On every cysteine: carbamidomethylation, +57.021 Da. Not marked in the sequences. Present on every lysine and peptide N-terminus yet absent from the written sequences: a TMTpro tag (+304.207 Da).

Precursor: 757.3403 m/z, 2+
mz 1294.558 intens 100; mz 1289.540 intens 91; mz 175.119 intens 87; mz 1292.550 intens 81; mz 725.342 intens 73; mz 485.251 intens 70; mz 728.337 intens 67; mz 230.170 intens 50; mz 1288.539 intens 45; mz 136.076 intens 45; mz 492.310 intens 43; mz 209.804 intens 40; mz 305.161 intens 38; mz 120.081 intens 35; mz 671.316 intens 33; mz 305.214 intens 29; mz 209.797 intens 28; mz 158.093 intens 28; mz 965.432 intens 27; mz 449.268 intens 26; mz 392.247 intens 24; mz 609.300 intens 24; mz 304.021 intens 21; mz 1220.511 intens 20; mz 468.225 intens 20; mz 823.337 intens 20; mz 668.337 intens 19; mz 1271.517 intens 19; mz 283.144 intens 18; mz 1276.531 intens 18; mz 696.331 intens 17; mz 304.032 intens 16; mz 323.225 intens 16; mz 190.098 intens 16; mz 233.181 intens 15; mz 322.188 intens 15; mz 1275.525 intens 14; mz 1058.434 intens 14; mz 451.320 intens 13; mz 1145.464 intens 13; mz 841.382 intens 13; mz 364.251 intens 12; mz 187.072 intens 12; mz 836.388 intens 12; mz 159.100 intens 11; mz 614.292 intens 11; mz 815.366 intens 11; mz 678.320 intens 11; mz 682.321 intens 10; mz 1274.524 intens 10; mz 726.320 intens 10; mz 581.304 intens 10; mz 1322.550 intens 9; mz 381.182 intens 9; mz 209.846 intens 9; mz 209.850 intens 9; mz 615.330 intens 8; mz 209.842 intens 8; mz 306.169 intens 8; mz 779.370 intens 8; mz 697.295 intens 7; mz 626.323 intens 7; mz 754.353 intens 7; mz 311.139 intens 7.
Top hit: SGCSM(ox)GEYFR
Match probability: 99%
Modifications: oxidation on M5
Chemical formula: C57[13C]7H97N15[15N]2O21S2
Calculated mass: 1512.6662 Da
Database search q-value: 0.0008
Precursor neutral mass: 1512.666 Da
Specificity: one end was not made by the enzyme
Order not fixed by the main ion series: none
Annotated peaks: {"y1 +R": 175.119, "y2 +F": 322.188, "y3 +Y": 485.251, "y4 +E": 614.292, "y5 +G": 671.316, "b1 +S": 392.247, "b2 +G": 449.268, "b3 +C": 609.300, "b4 +S": 696.331, "y1-NH3": 158.093, "y2-NH3": 305.161, "y3-NH3": 468.225, "y6-CH4SO": 754.353, "y7-CH4SO": 841.382, "y9-CH4SO": 1058.434, "b4-H2O": 678.320, "b5-CH4SO": 779.370, "b6-CH4SO": 836.388, "b7-CH4SO": 965.432, "a1": 364.251, "a3": 581.304, "a4": 668.337, "precursor-CH4SO^2": 725.342, "Imm-F": 120.081, "Imm-Y": 136.076, "tag ion": 305.214}

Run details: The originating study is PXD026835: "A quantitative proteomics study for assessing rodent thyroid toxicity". Organism of origin: Rattus norvegicus. Sample details: strain: Wistar (RjHan:WI), male; material: liver; fraction: 1. Protease: trypsin. Fragment spectra were generated by HCD and measured on Q Exactive HF.